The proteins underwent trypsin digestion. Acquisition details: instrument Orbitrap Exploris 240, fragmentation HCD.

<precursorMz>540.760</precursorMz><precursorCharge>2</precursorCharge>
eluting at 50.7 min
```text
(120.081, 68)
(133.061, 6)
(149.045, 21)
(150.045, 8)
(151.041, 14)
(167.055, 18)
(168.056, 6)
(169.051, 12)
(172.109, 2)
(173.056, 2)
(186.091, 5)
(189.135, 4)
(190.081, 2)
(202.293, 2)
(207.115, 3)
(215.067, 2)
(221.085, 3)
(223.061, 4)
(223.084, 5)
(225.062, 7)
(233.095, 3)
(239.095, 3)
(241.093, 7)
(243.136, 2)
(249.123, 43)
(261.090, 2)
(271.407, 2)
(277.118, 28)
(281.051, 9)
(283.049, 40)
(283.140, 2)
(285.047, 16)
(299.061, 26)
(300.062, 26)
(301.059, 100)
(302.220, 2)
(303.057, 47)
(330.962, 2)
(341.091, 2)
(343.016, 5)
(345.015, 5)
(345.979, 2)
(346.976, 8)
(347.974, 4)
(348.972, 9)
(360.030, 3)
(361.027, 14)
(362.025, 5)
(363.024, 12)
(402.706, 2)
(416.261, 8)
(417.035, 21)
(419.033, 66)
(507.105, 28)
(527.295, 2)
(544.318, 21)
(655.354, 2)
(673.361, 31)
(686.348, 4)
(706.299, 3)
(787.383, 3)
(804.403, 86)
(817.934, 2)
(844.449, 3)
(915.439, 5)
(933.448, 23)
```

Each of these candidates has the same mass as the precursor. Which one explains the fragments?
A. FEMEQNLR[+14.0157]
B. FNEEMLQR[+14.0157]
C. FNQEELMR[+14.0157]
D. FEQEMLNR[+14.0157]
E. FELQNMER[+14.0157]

A
The counts of b and y ions that match are 9 for A, 2 for B, 2 for C, 6 for D and 5 for E.

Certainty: fairly high
Marked peaks:
ion	m/z
immonium F	120.081
y1-17	172.109
y1	189.135
a2	249.123
b2	277.118
y2	302.220
y6^2	402.706
y3	416.261
y4-17	527.295
y4	544.318
y5-18	655.354
y5	673.361
y6-17	787.383
y6	804.403
y7-18	915.439
y7	933.448